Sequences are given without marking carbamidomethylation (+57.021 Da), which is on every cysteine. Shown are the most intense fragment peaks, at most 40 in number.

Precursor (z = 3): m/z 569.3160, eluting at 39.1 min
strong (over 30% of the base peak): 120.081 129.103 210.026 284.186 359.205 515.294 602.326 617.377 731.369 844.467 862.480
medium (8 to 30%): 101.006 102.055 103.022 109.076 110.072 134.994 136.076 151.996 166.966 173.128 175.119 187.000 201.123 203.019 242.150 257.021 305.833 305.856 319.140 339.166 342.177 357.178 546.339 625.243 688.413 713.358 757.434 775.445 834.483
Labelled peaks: y1 = 175.119 | y3 = 359.205 | y5 = 515.294 | y6 = 602.326 | y7 = 731.369 | b4 = 546.339 | b5 = 617.377 | b6 = 688.413 | b7 = 775.445 | b8 = 862.480 | y3-NH3 = 342.177 | y7-H2O = 713.358 | b7-H2O = 757.434 | a8 = 834.483 | internal SL-CO = 173.128 | internal SL = 201.123 | immonium Y = 136.076
Candidate peptides: {"RLIYAASSLQ(deam)SGVPSR": "fairly confident"}
Elemental formula: C74H124N22O24 | Error: +6.0 ppm | Share of listed intensity explained: 45% | Bond coverage: 10 of 15 | Protein: Immunoglobulin kappa variable 1-17 (IGKV1-17, P01599) | Precursor neutral mass: 1704.926 Da

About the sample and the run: The sample material stems from Homo sapiens. Proteolysis: trypsin. Instrument = Orbitrap Eclipse; fragmentation = HCD.